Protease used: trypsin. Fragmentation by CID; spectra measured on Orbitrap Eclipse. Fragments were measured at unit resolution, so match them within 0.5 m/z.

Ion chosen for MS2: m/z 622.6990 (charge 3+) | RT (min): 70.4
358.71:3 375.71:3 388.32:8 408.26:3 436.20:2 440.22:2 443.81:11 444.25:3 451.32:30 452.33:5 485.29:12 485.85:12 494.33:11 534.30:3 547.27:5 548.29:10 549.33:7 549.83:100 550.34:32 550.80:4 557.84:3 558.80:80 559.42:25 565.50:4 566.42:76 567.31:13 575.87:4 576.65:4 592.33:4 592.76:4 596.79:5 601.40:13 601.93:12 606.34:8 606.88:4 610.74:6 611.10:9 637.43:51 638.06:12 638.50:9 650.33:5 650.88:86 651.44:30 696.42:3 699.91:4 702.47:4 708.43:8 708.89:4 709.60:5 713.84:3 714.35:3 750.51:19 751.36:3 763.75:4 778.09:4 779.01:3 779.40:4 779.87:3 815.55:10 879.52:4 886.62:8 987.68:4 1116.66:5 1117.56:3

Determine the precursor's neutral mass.
1865.075 Da, found by subtracting 1.00728 from the m/z and multiplying the difference by 3.

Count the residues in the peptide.
12 residues in total.

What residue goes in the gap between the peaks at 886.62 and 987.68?
Gap: 101.06 | Match: threonine (T) | Residue mass: 101.05

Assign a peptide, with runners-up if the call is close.
[TMTpro]-QTPAIATEIADK[TMTpro]
Match confidence: 99%

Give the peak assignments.
| m/z | ion |
|---|---|
| 549.83 | b8-H2O++ |
| 650.88 | b10++ |
| 558.80 | b8++ |
| 566.42 | y2 |
| 637.43 | y3 |
| 451.32 | y1 |
| 750.51 | y4 |
| 567.31 | y2 isotope |
| 485.29 | b7-H2O++ |
| 494.33 | b7++ |
| 443.81 | b6++ |
| 548.29 | y2-H2O |
| 815.55 | b5 |
| 708.43 | b11++ or y11-H2O++ |
| 886.62 | b6 |
| 1116.66 | b8 |
| 452.33 | y1 isotope |
| 987.68 | b7 |
| 702.47 | b4 |
| 879.52 | y5 |
| 751.36 | y4 isotope |
| 1117.56 | b8 isotope |
| 534.30 | b2 |

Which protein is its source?
Beta-ketoacyl-[acyl-carrier-protein] synthase III (fabH, A0A291Q7T2), residues 96 to 107.

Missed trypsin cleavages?
No site was missed.

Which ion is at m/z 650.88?
The ion at m/z 650.88 is b10++, corresponding to the first 10 residues (QTPAIATEIA), charge 2+.

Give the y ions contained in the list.
y1, y2, y3, y4 and y5.